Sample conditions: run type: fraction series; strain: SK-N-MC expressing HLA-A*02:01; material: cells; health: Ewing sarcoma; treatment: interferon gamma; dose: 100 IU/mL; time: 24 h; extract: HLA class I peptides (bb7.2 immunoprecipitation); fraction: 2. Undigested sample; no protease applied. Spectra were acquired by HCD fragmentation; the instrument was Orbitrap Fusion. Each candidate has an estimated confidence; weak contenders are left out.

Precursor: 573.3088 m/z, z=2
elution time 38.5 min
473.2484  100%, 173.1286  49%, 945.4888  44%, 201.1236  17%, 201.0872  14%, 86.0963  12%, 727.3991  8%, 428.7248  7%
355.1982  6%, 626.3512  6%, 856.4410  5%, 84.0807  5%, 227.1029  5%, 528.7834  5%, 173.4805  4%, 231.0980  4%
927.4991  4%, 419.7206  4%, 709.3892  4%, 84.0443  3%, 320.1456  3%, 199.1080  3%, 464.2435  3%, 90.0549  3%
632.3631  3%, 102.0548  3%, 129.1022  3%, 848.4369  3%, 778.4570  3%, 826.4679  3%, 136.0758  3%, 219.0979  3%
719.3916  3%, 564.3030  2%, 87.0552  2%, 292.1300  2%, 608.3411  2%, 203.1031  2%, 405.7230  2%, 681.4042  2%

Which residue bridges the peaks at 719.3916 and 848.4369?
The spacing comes out at 129.0453. That corresponds to glutamate (E), residue mass 129.0426.

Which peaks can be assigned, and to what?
[(90.0549, "y1"), (219.0979, "y2"), (320.1456, "y3"), (719.3916, "y7"), (848.4369, "y8"), (945.4888, "y9"), (473.2484, "y9++"), (201.1236, "b2"), (826.4679, "b8"), (528.7834, "b10++"), (201.0872, "y2-H2O"), (464.2435, "y9-H2O++"), (173.1286, "a2"), (564.3030, "precursor-H2O++"), (199.1080, "internal-PE-CO"), (203.1031, "internal-TE-CO"), (227.1029, "internal-PE"), (231.0980, "internal-TE"), (355.1982, "internal-PEK"), (626.3512, "internal-PEKGTL"), (84.0443, "imm. E-H2O"), (84.0807, "imm. K-NH3"), (86.0963, "imm. L/I"), (102.0548, "imm. E")]

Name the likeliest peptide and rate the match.
SLPEKGTLTEA 0.99